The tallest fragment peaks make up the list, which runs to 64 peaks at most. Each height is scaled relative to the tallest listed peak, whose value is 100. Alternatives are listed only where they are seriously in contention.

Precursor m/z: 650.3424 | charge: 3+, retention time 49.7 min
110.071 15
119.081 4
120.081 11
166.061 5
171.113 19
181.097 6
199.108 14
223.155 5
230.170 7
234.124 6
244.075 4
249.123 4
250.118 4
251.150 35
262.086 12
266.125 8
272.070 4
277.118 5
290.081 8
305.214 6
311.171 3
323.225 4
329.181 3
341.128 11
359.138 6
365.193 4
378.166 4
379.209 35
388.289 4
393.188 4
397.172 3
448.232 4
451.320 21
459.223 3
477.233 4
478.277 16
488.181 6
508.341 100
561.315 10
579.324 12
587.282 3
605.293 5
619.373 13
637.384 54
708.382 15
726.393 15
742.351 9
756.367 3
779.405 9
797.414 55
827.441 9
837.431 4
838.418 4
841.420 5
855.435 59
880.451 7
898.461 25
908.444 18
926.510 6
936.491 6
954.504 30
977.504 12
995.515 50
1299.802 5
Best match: LHQVTFEVPTC[Carbamidomethyl]EGK[TMTpro]
Confidence: 0.99
Elemental formula: C80[13C]7H138N20[15N]2O26S
Precursor error: +0.2 ppm
Matched intensity: 89%
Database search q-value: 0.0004
Organism: Rattus norvegicus
Neutral mass: 1948.005 Da
Fragment ions:
mz,ion
508.341,y2
855.435,b7
797.414,y4
637.384,y3
995.515,y6
379.209,b3
251.150,b2
954.504,b8
898.461,y5
451.320,y1
171.113,int. PT-28
478.277,b4
110.071,immonium H
726.393,b6
708.382,b6-18
199.108,int. PT
619.373,y3-18
977.504,y6-18
579.324,b5
262.086,int. TC[Carbamidomethyl]
120.081,immonium F
341.128,int. PTC[Carbamidomethyl]-18
561.315,b5-18
827.441,a7
779.405,y4-18
290.081,int. C[Carbamidomethyl]E
266.125,int. HQ
880.451,y5-18
926.510,a8
936.491,b8-18
488.181,int. PTC[Carbamidomethyl]E
305.214,whole tag
181.097,int. PT-18
359.138,int. PTC[Carbamidomethyl]
277.118,int. FE
841.420,y12-17(2+)
223.155,a2
378.166,int. TFE
365.193,int. HQV
837.431,b7-18
272.070,int. C[Carbamidomethyl]E-18
249.123,int. TF
244.075,int. TC[Carbamidomethyl]-18
477.233,int. VTFE
329.181,int. QVT
311.171,int. QVT-18

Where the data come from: The analysed material came from Rattus norvegicus. Experimental condition: material: hippocampus; time: young adult (8 weeks old at start); tmt mix: ethanol gavage and water gavage rats; fraction: 19. The peptides come from proteins digested with trypsin. MS instrument: Q Exactive HF.